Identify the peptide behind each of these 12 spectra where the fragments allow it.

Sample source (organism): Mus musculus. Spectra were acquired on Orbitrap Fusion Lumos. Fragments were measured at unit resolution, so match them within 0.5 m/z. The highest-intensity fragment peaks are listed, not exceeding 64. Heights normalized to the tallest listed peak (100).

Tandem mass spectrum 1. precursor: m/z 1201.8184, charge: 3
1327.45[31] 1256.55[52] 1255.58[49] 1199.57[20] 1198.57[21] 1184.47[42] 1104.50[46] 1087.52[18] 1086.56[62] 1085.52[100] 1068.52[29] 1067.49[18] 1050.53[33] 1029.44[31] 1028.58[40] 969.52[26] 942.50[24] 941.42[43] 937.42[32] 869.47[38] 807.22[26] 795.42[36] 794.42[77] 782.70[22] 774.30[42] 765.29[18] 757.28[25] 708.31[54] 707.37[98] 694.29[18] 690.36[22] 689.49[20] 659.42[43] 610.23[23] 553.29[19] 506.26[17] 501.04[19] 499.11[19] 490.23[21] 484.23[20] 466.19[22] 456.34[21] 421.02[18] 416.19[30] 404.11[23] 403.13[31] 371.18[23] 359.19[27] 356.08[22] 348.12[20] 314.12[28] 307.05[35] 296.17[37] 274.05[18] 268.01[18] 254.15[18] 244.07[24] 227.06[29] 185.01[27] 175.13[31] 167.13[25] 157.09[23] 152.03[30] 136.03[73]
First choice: NEDYHDYSSTDVSPEES(+79.97)PSEGLGSFSPGSYQR [0.45]; else NEDYHDYSSTDVS(+79.97)PEESPSEGLGSFSPGSYQR [0.40]; else NEDYHDYSSTDVSPEESPS(+79.97)EGLGSFSPGSYQR [0.05]
Annotated peaks (first sequence): y1 +R at 175.13, y2++ +Q at 152.03, y3 +Y at 466.19, y4 +S at 553.29, y5 +G at 610.23, y6 +P at 707.37, y7 +S at 794.42, y8 +F at 941.42, y9 +S at 1028.58, y10 +G at 1085.52, y11 +L at 1198.57, y12 +G at 1255.58, b2 +NE at 244.07, b3 +D at 359.19, b6 +YHD at 774.30, b7 +Y at 937.42, b11 at 1327.45, y1-H2O at 157.09, y6-NH3 at 690.36, y10-NH3 at 1068.52, b2-NH3 at 227.06, b17-H3PO4++ at 969.52, b6-NH3 or b13++ at 757.28, imm. Y at 136.03, y6 13C at 708.31, y7 13C at 795.42, y8 13C at 942.50, y9 13C at 1029.44, y10 13C at 1086.56, y11 13C at 1199.57

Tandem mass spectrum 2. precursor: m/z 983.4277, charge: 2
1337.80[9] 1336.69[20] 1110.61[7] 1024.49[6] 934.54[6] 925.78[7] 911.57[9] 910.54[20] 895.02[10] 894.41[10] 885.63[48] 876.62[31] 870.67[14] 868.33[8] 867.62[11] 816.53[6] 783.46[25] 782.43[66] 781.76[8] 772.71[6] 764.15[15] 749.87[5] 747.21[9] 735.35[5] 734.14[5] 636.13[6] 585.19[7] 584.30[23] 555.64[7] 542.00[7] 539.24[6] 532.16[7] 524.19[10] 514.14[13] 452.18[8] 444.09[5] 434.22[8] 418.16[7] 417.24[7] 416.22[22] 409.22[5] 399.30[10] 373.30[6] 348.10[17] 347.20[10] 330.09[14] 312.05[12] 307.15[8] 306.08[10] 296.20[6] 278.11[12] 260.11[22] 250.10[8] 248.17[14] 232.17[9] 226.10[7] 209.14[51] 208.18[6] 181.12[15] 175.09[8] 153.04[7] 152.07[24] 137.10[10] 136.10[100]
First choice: HASS(+79.97)S(+79.97)PESLKPTPAPGSR [0.65]; else HAS(+79.97)SS(+79.97)PESLKPTPAPGSR [0.25]; else HAS(+79.97)S(+79.97)SPESLKPTPAPGSR [0.10]
Annotated peaks (first sequence): y1 +R at 175.09, y4 +PGS at 416.22, y6 +PA at 584.30, y8 +PT at 782.43, y9 +K at 910.54, y11 +SL at 1110.61, y13 +PE at 1336.69, b2 +HA at 209.14, b3 +S at 296.20, y4-NH3 at 399.30, b3-H2O at 278.11, b5-H3PO4 at 532.16, a2 at 181.12, y4 13C at 417.24, y6 13C at 585.19, y8 13C at 783.46, y9 13C at 911.57, y13 13C at 1337.80

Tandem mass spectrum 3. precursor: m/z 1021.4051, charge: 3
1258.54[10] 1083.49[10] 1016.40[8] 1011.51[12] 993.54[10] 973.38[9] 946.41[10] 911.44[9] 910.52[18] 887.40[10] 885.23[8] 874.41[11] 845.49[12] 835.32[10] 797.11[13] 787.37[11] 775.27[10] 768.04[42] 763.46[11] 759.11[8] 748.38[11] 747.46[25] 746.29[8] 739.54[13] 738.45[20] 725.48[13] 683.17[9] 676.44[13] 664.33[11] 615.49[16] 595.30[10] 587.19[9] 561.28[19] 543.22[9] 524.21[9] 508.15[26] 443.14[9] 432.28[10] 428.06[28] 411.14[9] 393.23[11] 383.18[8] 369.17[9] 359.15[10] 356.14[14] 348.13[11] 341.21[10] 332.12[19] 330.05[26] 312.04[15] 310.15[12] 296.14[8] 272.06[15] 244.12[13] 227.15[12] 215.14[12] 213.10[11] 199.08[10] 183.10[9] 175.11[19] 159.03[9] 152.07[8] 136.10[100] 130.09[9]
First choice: SALVHSSVETYTPPDT(+79.97)S(+79.97)SAS(+79.97)EDEGSLR [0.65]; else SALVHSSVETYTPPDT(+79.97)S(+79.97)S(+79.97)ASEDEGSLR [0.25]; else SALVHSSVETYT(+79.97)PPDT(+79.97)S(+79.97)SASEDEGSLR [0.05]
Annotated peaks (first sequence): y1 +R at 175.11, y4 +GSL at 432.28, y5 +E at 561.28, y6 +D at 676.44, b2 +SA at 159.03, b3 +L at 272.06, b5 +VH at 508.15, b6 +S at 595.30, b9 +SVE at 910.52, b10 +T at 1011.51, y5-H2O at 543.22, y7-H2O at 787.37, y15-H2O++ at 885.23, b7-H2O at 664.33, b8-H2O at 763.46, b10-H2O at 993.54, a3 at 244.12, y13++ or y14-H3PO4++ at 797.11, y15-H3PO4++ or y14++ at 845.49, y8-H3PO4 or b16-H2O++ at 874.41, imm. Y at 136.10, b9 13C at 911.44

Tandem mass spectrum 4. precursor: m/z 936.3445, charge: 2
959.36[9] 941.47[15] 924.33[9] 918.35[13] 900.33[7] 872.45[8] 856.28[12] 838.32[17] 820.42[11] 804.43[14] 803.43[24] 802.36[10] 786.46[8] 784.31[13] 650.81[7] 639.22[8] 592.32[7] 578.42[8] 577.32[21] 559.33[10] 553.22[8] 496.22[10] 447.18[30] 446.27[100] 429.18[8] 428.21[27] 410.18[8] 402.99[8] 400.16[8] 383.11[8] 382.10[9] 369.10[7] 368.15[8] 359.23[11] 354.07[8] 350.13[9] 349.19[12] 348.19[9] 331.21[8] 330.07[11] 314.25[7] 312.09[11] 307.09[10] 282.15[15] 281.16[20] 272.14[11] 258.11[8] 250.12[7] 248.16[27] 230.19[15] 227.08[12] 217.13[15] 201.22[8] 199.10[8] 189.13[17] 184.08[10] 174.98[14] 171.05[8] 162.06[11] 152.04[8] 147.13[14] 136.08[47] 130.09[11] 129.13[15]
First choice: no reliable match

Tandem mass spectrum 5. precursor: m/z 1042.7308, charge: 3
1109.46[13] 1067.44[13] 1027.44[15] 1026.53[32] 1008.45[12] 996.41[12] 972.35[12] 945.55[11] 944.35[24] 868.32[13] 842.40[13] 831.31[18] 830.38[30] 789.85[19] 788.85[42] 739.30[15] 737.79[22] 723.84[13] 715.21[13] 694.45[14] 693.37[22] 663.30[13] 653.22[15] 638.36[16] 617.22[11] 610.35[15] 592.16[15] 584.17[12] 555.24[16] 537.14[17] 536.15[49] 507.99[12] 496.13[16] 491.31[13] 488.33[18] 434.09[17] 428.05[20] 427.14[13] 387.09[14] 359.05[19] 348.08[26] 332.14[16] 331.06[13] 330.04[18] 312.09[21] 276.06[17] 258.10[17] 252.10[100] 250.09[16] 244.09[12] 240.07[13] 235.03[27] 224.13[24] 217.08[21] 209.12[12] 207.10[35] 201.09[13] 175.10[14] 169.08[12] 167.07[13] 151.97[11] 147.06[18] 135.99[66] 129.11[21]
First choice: no peptide assigned

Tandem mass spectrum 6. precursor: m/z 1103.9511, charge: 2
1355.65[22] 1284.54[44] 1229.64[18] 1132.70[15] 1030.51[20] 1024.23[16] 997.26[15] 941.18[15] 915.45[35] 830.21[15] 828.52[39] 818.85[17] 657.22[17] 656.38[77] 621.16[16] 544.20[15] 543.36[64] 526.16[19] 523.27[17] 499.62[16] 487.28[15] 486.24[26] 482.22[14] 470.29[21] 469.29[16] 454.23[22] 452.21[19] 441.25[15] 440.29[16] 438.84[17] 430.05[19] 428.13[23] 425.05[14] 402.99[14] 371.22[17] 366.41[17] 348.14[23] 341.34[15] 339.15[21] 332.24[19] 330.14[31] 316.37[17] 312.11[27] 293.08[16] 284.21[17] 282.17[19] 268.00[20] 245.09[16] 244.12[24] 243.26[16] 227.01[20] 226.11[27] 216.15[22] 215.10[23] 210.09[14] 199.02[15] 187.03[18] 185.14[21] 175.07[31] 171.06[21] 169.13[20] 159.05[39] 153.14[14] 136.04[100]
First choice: SVST(+79.97)PSDAGS(+79.97)QDSGDLGPLTR [0.55]; else SVS(+79.97)TPSDAGS(+79.97)QDSGDLGPLTR [0.20]; else SVSTPS(+79.97)DAGS(+79.97)QDSGDLGPLTR [0.10]; else S(+79.97)VSTPSDAGS(+79.97)QDSGDLGPLTR [0.05]
Annotated peaks (first sequence): y1 +R at 175.07, y4 +PLT at 486.24, y5 +G at 543.36, y6 +L at 656.38, y9 +SGD at 915.45, y10 +D at 1030.51, b2 +SV at 187.03, y3-H2O at 371.22, y4-NH3 at 469.29, y13-H3PO4 at 1284.54, y14-H3PO4 at 1355.65, b2-H2O at 169.13, b5-H3PO4 at 454.23, b6-H2O at 621.16, a2 at 159.05, y8 or y16++ at 828.52, y5 13C at 544.20, y6 13C at 657.22

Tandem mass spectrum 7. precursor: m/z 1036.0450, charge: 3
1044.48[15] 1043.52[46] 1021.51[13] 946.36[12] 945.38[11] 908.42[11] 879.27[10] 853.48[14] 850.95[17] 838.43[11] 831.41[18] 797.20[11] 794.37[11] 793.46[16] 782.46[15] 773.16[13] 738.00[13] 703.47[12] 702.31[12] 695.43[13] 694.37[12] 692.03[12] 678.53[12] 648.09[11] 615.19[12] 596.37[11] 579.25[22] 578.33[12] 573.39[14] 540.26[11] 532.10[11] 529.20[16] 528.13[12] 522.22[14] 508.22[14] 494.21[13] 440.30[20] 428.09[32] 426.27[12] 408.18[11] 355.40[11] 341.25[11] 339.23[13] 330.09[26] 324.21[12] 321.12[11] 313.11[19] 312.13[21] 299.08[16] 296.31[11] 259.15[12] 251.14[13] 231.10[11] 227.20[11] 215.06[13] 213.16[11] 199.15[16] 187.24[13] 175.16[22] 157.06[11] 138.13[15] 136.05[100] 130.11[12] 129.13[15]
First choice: none found

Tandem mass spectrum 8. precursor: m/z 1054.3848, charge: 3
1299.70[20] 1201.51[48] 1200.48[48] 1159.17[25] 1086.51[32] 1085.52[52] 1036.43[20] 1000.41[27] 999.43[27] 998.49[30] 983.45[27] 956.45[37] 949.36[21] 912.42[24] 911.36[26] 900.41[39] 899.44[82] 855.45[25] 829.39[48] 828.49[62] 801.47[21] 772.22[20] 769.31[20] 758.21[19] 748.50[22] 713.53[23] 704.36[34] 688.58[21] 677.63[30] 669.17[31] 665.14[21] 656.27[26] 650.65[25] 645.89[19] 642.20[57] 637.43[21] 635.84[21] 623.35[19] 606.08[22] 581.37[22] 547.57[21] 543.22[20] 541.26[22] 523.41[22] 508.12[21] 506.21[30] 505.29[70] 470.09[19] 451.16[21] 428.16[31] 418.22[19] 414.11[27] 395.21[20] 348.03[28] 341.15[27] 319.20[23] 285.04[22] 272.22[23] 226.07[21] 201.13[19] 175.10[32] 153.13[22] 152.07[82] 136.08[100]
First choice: unknown

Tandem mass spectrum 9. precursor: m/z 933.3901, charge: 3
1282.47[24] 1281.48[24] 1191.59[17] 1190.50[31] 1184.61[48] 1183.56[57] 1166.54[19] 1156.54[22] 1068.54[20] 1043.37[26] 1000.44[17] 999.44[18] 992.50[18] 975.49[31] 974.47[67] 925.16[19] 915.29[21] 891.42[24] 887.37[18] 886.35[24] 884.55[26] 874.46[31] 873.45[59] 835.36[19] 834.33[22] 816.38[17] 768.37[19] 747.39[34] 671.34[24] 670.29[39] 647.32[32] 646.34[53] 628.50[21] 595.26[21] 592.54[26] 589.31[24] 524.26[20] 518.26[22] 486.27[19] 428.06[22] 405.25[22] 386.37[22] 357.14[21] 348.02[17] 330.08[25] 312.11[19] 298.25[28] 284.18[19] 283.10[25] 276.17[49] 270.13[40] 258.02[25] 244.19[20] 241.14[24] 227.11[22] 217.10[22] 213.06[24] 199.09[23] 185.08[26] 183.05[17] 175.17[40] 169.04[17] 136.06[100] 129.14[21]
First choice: no peptide assigned

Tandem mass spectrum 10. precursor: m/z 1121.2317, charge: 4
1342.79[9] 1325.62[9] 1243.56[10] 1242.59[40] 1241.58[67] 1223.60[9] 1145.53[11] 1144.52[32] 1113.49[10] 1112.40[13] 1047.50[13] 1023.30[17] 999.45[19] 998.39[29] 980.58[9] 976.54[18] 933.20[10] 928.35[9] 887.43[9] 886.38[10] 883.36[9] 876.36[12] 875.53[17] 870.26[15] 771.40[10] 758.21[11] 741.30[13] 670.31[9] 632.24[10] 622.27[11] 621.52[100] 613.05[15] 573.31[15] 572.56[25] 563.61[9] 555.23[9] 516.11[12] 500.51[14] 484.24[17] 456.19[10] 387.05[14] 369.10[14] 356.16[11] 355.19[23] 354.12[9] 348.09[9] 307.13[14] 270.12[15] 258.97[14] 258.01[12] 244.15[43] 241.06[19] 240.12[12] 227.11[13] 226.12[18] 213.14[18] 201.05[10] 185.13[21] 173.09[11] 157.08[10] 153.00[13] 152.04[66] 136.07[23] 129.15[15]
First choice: not identified

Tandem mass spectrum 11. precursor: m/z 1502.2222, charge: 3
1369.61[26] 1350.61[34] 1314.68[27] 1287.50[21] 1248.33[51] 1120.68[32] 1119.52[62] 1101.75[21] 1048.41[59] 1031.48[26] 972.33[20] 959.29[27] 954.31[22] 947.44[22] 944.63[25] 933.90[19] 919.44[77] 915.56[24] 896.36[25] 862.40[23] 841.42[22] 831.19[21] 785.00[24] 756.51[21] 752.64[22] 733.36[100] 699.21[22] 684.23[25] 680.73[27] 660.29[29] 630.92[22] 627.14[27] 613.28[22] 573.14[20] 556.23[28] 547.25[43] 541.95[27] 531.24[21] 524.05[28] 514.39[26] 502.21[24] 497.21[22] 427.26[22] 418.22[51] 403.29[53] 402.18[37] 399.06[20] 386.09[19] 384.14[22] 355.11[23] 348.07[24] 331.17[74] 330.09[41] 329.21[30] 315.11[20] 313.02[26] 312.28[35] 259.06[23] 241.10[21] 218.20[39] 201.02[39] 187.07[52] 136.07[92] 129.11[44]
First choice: no confident match

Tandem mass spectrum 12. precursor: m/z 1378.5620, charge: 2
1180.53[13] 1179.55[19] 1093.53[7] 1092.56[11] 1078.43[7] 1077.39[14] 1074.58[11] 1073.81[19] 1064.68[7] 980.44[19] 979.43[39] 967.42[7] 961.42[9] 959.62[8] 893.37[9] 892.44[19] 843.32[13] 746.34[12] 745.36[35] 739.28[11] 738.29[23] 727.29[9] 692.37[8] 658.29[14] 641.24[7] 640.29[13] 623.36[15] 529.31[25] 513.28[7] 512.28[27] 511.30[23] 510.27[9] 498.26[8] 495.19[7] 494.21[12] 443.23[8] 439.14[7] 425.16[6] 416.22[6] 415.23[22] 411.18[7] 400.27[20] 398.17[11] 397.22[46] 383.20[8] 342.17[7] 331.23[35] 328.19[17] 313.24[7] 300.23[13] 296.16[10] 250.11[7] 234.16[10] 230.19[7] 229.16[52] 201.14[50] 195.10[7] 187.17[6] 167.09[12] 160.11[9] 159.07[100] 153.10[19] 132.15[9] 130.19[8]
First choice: DLWPMVS(+79.97)PEDTQSLSFSEES(+79.97)PSK [0.90]; else DLWPMVSPEDT(+79.97)QSLSFSEES(+79.97)PSK [0.05]
PTMs: phosphorylation on S7 and phosphorylation on S20 | Molecular formula: C113H172N26O48P2S | Bond coverage: 8 of 22 | Stretches of unproven order: D1-L2, M5-L14, S15-F16, S17-E19, S22-K23
Annotated peaks (first sequence): y2 +SK at 234.16, y3 +P at 331.23, y4 +S(+79.97) at 498.26, y7 +SEE at 843.32, y9 +SF at 1077.39, b2 +DL at 229.16, b3 +W at 415.23, b4 +P at 512.28, y1-NH3 at 130.19, y3-H2O at 313.24, y4-H3PO4 at 400.27, y5-H3PO4 at 529.31, y6-H3PO4 at 658.29, y6-H2O at 738.29, y7-H3PO4 at 745.36, y8-H3PO4 at 892.44, y9-H3PO4 at 979.43, y10-H3PO4 at 1092.56, y11-H3PO4 at 1179.55, b3-H2O at 397.22, b4-H2O at 494.21, a2 at 201.14, imm. W at 159.07, b3-H2O 13C at 398.17, b3 13C at 416.22, b4 13C at 513.28, y7-H3PO4 13C at 746.34, y8-H3PO4 13C at 893.37, y9-H3PO4 13C at 980.44, y9 13C at 1078.43, y10-H3PO4 13C at 1093.53, y11-H3PO4 13C at 1180.53